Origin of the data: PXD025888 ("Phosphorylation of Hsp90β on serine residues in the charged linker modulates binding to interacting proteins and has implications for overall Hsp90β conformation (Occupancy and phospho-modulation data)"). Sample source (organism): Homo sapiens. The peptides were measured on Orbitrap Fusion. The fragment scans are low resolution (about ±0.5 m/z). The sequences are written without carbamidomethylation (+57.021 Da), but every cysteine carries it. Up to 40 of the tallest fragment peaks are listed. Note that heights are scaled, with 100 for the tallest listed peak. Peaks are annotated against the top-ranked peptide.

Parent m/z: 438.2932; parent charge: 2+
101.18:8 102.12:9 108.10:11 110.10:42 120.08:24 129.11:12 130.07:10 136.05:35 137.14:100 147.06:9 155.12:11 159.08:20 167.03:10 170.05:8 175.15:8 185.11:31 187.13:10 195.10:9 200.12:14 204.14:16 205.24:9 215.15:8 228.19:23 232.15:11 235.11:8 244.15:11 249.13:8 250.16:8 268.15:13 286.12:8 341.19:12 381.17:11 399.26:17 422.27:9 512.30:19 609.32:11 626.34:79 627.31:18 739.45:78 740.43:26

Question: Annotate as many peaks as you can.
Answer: 167.03 (y1-H2O), 185.11 (y1), 232.15 (b2-H2O), 250.16 (b2), 268.15 (y2-H2O), 286.12 (y2), 399.26 (y3), 512.30 (y4), 609.32 (y5-NH3), 626.34 (y5), 627.31 (y5 M+1), 739.45 (y6), 740.43 (y6 M+1)

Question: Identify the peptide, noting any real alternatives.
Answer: K[Label:13C(6)15N(2)]LNILTR[Label:13C(6)15N(4)] (0.99)

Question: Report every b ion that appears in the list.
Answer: b2.

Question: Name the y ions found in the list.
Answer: y1, y2, y3, y4, y5 and y6.